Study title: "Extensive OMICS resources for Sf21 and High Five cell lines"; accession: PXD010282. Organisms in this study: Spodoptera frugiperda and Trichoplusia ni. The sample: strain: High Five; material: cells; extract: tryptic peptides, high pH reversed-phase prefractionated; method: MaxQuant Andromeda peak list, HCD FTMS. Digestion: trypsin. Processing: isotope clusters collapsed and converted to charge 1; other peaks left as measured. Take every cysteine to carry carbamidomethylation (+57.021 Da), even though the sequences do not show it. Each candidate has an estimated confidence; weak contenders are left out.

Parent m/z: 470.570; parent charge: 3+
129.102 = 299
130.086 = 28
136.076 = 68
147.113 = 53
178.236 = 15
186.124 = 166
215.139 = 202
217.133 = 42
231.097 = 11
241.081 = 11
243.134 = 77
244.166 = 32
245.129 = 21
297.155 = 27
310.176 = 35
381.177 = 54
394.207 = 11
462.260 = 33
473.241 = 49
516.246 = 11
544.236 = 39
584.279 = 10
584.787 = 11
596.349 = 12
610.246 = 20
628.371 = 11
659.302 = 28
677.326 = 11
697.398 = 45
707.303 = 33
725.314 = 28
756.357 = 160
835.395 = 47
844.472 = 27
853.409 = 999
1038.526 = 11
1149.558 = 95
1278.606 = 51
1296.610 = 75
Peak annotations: 853.41 y7 | 129.10 y1-H2O | 215.14 a2 | 186.12 int. GK | 756.36 y6 | 1149.56 y10-H2O | 243.13 b2 | 1296.61 y11 | 136.08 imm Y | 381.18 int. PPAD | 147.11 y1 | 1278.61 y11-H2O | 473.24 y3 | 835.40 y7-H2O | 310.18 y2 | 707.30 int. PPADYY | 659.30 y5 | 130.09 y1-NH3 | 1038.53 y9
Possible sequences:
- LEEGKPPADYYK, 99%
PTMs: none | Chemical formula: C65H96N14O21 | Explained intensity: 86% | Cleavages seen: 9 of 11 | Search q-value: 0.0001 | Precursor neutral mass: 1408.688 Da